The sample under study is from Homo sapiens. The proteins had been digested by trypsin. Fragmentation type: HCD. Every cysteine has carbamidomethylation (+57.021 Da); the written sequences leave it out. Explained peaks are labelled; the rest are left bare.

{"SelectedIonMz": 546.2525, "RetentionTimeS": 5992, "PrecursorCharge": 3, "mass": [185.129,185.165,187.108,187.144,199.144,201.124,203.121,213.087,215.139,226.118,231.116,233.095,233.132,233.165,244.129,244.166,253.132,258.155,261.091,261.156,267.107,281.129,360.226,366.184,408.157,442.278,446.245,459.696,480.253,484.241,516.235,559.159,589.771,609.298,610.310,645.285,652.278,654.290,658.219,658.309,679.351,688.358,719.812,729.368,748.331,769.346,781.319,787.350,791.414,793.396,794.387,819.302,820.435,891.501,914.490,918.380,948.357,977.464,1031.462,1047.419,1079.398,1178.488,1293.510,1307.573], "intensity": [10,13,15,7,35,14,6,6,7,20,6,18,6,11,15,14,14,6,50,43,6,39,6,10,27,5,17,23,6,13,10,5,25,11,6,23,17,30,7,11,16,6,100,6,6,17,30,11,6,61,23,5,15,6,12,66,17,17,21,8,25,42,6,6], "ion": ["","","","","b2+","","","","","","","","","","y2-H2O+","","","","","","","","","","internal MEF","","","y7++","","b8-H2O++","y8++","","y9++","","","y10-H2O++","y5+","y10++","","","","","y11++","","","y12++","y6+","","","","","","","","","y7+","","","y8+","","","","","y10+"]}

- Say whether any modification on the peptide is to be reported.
  The answer is yes: deamidation on N12.

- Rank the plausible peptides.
  VVMEFLHECMVN[Deamidated]K
Reliability: good, 90%
Other possibilities: none